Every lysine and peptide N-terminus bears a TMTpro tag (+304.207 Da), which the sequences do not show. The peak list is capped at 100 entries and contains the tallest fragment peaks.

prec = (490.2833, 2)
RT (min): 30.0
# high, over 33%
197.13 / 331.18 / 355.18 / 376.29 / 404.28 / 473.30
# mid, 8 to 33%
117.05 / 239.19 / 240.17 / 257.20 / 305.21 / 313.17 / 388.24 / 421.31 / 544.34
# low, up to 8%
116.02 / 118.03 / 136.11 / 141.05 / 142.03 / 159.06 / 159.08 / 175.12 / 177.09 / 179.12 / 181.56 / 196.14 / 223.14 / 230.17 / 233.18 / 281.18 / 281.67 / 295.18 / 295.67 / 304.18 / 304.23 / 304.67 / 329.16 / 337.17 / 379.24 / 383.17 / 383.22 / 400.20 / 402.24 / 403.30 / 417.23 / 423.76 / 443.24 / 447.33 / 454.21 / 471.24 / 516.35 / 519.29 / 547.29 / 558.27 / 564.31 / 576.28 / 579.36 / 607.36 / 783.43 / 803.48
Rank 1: unknown

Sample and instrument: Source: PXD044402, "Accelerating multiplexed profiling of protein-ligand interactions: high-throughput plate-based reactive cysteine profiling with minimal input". The material is from Homo sapiens. HEK293T lysate (10–20 µg) treated with compounds (50 µM, 1 h), DBIA probe labelling, SP3 one-pot digestion (Lys-C/trypsin), TMT 18-plex labelling, streptavidin enrichment of probe-labelled cysteine peptides, fractionation, Orbitrap Eclipse LC-MS/MS. Conditions of this sample: strain: HEK293T; material: cell lysate; extract: DBIA-labelled cysteine peptides, streptavidin enrichment. The proteins were cleaved with trypsin. MS/MS on Orbitrap Eclipse, fragmentation by HCD.